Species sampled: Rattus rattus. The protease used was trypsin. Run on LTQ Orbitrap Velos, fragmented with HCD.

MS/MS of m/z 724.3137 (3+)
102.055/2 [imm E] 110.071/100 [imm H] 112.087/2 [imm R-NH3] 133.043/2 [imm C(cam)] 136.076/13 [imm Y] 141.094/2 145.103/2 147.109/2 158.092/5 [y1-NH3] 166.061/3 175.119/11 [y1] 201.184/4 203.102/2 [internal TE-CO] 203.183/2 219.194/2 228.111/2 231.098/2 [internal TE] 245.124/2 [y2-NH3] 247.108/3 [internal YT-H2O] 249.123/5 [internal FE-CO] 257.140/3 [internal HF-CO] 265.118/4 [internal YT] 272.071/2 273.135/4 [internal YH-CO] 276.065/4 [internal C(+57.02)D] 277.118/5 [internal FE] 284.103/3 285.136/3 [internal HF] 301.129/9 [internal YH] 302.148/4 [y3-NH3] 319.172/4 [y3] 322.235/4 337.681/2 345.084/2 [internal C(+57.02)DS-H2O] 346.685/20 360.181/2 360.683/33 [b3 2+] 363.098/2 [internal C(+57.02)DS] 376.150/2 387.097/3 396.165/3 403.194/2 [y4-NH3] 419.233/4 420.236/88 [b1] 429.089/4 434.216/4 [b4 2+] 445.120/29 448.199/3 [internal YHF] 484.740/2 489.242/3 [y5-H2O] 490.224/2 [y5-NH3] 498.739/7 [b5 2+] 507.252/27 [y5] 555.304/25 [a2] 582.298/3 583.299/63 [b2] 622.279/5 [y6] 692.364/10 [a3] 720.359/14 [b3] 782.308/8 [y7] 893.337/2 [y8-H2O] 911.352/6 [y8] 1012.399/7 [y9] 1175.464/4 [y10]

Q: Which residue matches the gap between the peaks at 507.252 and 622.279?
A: Spacing 115.027 -> aspartate (D), residue mass 115.027.

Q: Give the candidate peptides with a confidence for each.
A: (+304.21)-DYHFEYTEC(+57.02)DSTGSR, near certain, 99%

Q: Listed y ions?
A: y1, y3, y5, y6, y7, y8, y9 and y10.

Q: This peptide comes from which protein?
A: Similar to RIKEN cDNA 9330182L06 (Predicted), isoform CRA_a (Elapor2, A6K224, Rattus norvegicus), residues 64 to 78.

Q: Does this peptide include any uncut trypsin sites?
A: No.